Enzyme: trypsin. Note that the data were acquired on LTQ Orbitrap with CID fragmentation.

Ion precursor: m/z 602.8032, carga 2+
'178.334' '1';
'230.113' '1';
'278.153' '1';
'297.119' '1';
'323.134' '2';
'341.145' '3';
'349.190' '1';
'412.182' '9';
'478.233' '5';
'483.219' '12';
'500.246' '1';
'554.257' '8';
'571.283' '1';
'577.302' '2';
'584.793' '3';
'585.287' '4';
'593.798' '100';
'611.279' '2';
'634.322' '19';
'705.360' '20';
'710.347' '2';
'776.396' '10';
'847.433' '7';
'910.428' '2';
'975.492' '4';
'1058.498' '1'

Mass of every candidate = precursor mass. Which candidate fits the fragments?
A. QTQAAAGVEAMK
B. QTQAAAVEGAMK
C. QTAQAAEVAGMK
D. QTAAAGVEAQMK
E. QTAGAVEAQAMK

Candidate A, QTQAAAGVEAMK.

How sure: very high, 99%
Fragment matches: 230.11 = b2, 278.15 = y2, 341.15 = b3-NH3, 349.19 = y3, 412.18 = b4-NH3, 478.23 = y4, 483.22 = b5-NH3, 500.25 = b5, 554.26 = b6-NH3, 571.28 = b6, 577.30 = y5, 593.80 = prec-H2O++, 611.28 = b7-NH3, 634.32 = y6, 705.36 = y7, 710.35 = b8-NH3, 776.40 = y8, 847.43 = y9, 910.43 = b10-NH3, 975.49 = y10, 1058.50 = b11